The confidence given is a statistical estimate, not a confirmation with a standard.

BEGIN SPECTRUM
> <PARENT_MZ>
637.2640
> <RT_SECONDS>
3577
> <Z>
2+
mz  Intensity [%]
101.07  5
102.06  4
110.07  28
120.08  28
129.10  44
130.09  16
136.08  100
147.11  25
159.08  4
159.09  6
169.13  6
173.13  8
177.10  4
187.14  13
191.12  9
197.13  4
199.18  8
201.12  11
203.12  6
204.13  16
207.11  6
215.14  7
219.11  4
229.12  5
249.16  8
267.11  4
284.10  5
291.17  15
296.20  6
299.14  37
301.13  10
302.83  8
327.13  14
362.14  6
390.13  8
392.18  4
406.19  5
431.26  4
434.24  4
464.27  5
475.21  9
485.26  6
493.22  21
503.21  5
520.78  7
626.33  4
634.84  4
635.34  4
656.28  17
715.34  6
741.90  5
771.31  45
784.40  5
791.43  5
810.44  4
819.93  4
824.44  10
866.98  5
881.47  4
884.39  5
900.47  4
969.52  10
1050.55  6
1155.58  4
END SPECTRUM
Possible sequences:
- (pyro)-QDYIDYSDSGK, 99%
Chemical formula: C55H76N12O23
Intensity explained: 51%
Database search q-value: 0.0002
Protein match: H/ACA ribonucleoprotein complex subunit DKC1 (Dkc1, Q9ESX5)
Location: 414-424
Taxon: Mus musculus
Observed mass: 1272.513 Da
Order not shown by the fragments: Q1-Y3
Fragment matches: 147.11 y1, 204.13 y2, 291.17 y3, 406.19 y4, 493.22 y5, 656.28 y6, 771.31 y7, 884.39 y8, 390.13 b3, 503.21 b4, 129.10 y1-H2O, 130.09 y1-NH3, 475.21 y5-H2O, 362.14 a3, 201.12 int(ID-CO), 229.12 int(ID), 392.18 int(DYI), 101.07 Q immonium, 136.08 Y immonium

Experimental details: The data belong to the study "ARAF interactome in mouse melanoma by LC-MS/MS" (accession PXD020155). In terms of species, the sample is from Mus musculus. Sample conditions: strain: NRAS-mutated mouse melanoma cells; material: cultured melanoma cells; medium: HAM F-12 with 10% fetal bovine serum; extract: anti-ARAF immunoprecipitation, on-bead tryptic digest. The protease here was trypsin. The instrument was Q Exactive HF-X, and the fragmentation method was HCD.